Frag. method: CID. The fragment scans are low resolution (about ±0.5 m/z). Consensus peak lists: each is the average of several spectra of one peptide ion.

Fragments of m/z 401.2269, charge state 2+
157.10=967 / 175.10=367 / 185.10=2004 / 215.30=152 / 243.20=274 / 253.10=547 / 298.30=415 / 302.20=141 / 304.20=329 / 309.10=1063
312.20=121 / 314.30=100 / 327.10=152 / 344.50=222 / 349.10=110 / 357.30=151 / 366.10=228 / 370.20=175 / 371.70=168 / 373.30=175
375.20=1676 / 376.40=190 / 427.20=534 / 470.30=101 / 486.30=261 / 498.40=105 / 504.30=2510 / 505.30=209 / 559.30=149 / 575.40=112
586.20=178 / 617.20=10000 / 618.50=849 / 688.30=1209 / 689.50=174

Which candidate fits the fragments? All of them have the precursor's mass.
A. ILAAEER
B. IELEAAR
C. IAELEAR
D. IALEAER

D, that is, IALEAER. Matched b and y ions by option: 9 for A, 5 for B, 9 for C and 13 for D.

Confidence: very high
Assigned peaks:
a(2)+ or y(1)-H2O+ 157.10
y(1)+ 175.10
b(2)+ 185.10
y(4)++ 253.10
b(3)+ 298.30
y(2)+ 304.20
y(5)++ 309.10
y(3)+ 375.20
y(3)+ iso1 376.40
b(4)+ 427.20
y(4)-H2O+ 486.30
y(4)+ 504.30
y(4)+ iso1 505.30
y(5)+ 617.20
y(6)+ 688.30